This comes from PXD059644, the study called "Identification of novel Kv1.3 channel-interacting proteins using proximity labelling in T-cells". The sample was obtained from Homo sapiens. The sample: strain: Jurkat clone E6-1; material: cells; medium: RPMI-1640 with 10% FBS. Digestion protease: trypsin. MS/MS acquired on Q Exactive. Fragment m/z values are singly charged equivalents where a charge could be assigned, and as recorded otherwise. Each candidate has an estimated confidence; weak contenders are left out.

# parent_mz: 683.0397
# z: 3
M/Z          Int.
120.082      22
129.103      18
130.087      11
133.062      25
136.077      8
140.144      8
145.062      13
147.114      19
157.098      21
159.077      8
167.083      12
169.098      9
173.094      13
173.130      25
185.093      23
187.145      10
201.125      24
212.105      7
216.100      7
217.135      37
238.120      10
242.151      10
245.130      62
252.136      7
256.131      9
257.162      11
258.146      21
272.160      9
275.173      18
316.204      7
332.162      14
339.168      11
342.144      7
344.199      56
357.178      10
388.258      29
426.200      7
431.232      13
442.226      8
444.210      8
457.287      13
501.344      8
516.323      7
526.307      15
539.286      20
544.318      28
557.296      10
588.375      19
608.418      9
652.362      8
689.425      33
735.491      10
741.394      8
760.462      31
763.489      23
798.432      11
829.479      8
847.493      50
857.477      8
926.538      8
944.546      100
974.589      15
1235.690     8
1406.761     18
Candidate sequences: {"LSPFVLSAGSGSPSATSILQK": "near certain"}
Calculated monoisotopic mass: 2046.0997 Da
Precursor error: -1.2 ppm
Explained intensity: 78%
From protein: Synergin gamma (SYNRG, Q9UMZ2)
Protein positions: 908-928
Organism: Homo sapiens
Annotated peaks:
ion	m/z
y9	944.546
internal PF	245.130
internal PFV	344.199
y8	847.493
internal PF-CO	217.135
y6	689.425
y7	760.462
y3	388.258
b5	544.318
a2	173.130
b2	201.125
internal SP	185.093
Imm-F	120.082
internal SP-CO	157.098
y2-NH3	258.146
y1	147.114
y5	588.375
y2	275.173
y1-H2O	129.103
b5-H2O	526.307
internal SPF	332.162
internal AT	173.094
internal PFVL	457.287
internal SPFV	431.232
internal GS	145.062
internal SP-H2O	167.083
y2-H2O	257.162
y1-NH3	130.087
internal PSAT	357.178
internal LQ	242.151
internal PSATSI	557.296
internal PSA-H2O	238.120
internal LSA	272.160
internal PSA	256.131
y8-H2O	829.479
internal SA	159.077
internal PSATS	444.210
y9-H2O	926.538
y4	501.344
internal SAG	216.100
a5	516.323